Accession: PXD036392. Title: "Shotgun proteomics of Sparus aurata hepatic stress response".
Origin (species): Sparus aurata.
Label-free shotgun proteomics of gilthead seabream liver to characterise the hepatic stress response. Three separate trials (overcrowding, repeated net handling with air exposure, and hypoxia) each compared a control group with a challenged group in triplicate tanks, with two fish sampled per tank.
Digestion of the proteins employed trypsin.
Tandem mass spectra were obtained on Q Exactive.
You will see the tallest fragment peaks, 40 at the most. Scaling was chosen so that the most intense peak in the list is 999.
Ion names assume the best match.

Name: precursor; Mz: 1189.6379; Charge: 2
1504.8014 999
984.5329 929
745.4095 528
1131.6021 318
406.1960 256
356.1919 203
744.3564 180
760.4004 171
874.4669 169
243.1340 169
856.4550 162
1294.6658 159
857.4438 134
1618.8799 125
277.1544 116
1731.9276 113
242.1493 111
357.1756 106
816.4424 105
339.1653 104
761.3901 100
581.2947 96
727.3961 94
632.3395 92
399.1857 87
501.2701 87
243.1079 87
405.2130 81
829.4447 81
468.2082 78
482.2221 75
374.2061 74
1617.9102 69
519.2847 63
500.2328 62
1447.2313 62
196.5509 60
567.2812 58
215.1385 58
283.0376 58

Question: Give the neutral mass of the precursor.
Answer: A neutral mass of 2377.261 Da follows from (m/z − 1.00728) × 2.

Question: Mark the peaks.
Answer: 745.4095: y(7) | 816.4424: y(8) +A | 984.5329: y(10) +PA | 1131.6021: y(11) +F | 1294.6658: y(12) +Y | 1504.8014: y(14) +PL | 1731.9276: y(16) +NL | 243.1340: b(2) +EL | 406.1960: b(3) +Y | 519.2847: b(4) +L | 761.3901: b(6) +QN | 874.4669: b(7) +L | 727.3961: y(7)-H2O | 501.2701: b(4)-H2O | 744.3564: b(6)-NH3 | 856.4550: b(7)-H2O | 857.4438: b(7)-NH3 | 215.1385: a(2) | 242.1493: internal LQ | 243.1079: internal QN | 277.1544: internal LY | 356.1919: internal LQN | 374.2061: internal PLY | 399.1857: internal APTE | 405.2130: internal YLQ | 500.2328: internal PTEAT

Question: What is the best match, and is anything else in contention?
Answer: ELYLQNLPLYFPAAPTEATVK (confidence 0.99)

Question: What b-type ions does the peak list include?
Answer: b2, b3, b4, b6 and b7.

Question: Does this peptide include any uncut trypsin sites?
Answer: The peptide contains none.